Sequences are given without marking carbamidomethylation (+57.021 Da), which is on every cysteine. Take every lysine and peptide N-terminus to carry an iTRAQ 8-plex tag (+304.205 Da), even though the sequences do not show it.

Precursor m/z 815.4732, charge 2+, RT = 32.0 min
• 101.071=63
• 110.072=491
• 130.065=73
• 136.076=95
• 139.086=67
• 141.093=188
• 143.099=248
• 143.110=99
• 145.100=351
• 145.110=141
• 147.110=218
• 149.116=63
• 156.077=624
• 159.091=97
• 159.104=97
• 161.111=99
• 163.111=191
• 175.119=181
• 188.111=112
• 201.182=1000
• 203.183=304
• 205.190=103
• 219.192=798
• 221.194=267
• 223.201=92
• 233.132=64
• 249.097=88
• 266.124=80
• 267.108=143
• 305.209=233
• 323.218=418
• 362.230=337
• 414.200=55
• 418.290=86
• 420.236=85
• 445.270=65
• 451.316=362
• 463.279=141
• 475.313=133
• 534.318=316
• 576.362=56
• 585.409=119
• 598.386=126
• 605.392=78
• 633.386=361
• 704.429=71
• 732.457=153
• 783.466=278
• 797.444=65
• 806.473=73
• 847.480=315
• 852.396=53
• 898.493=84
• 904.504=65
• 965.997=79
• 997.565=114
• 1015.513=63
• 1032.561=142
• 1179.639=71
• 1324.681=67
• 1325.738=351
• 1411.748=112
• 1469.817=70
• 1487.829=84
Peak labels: 451.316 = y1 +K, 598.386 = y2 +F, 783.466 = y4 +GQ, 898.493 = y5 +D, 997.565 = y6 +V, 362.230 = b1 +G, 463.279 = b2 +T, 534.318 = b3 +A, 633.386 = b4 +V, 732.457 = b5 +V, 847.480 = b6 +D, 904.504 = b7 +G, 1032.561 = b8 +Q, 1179.639 = b9 +F, 445.270 = b2-18, 605.392 = a4, 806.473 = p-18^2, 101.071 = imm. Q, 305.209 = tag ion
Sequences that fit:
* GTAVVDGQFK, 99%
Modifications: only the fixed ones
Chemical formula: C59[13C]14H120N18[15N]2O21
Calculated monoisotopic mass: 1628.9347 Da
Error: -1.8 ppm
Explained intensity: 29%
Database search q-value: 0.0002
Species: Penaeus vannamei
Order taken from the database: none

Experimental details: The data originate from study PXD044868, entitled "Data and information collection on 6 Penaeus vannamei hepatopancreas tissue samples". The sample was taken from Penaeus vannamei. Sample details: material: hepatopancreas; treatment: white spot syndrome virus infection; time: 12 h post infection. Cleaved with trypsin. The instrument was Q Exactive HF.